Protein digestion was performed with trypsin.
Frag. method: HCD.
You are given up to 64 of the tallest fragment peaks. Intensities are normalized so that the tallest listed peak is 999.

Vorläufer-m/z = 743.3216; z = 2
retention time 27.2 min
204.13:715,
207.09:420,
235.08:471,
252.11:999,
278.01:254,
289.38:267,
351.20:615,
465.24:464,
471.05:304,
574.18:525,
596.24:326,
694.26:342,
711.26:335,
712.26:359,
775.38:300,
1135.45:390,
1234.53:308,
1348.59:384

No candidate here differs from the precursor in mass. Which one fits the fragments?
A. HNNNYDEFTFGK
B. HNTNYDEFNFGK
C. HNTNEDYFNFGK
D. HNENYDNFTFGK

Chosen: C (HNTNEDYFNFGK).

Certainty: 0.99
Marked peaks: {"204.13": "y2", "235.08": "b2-NH3", "252.11": "b2", "351.20": "y3", "465.24": "y4", "596.24": "b5", "711.26": "b6", "775.38": "y6", "1135.45": "b9", "1234.53": "y10", "1348.59": "y11"}